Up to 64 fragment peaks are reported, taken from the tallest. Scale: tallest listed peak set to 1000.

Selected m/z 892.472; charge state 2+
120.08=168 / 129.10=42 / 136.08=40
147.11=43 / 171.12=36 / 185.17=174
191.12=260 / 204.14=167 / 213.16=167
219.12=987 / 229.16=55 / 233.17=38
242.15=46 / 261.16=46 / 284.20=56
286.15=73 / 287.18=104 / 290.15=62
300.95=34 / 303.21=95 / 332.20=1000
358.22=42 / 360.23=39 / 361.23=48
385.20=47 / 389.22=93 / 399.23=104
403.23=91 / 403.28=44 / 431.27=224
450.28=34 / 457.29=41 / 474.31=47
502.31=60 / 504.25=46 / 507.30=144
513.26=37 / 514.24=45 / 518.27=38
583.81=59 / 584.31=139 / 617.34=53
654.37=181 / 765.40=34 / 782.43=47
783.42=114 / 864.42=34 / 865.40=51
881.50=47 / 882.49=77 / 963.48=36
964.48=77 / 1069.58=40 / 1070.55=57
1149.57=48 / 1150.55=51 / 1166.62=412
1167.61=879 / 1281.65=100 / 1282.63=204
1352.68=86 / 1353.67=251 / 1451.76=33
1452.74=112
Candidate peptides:
1. AFIVADPGMVQ[Deamidated]FGFVGK (medium)
Ions assigned: immonium F at 120.08; y1-18 at 129.10; y1 at 147.11; int. VA at 171.12; int. IV-28 at 185.17; a2 at 191.12; y2 at 204.14; int. IV at 213.16; b2 at 219.12; int. FI-28 at 233.17; int. FI at 261.16; int. IVA at 284.20; y3 at 303.21; b3 at 332.20; int. FIV at 360.23; int. PGMV at 385.20; int. IVAD at 399.23; b4 at 431.27; y4 at 450.28; a5 at 474.31; b5 at 502.31; y5 at 507.30; int. PGMVQ[Deamidated] at 514.24; y11^2 at 584.31; b6 at 617.34; y6 at 654.37; y7 at 783.42; y8 at 882.49; y10 at 1070.55; y11 at 1167.61; y12 at 1282.63; y13 at 1353.67; y14 at 1452.74

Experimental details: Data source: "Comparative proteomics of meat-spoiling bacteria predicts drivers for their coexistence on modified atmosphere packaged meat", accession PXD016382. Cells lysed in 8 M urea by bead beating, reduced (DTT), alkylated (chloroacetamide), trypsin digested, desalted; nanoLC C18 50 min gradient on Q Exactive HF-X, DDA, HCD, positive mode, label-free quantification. Experimental condition: material: bacterial cells; medium: meat simulation medium; time: exponential growth phase. Proteolysis was carried out with trypsin. Precursors were fragmented using HCD; instrument: Q Exactive HF-X.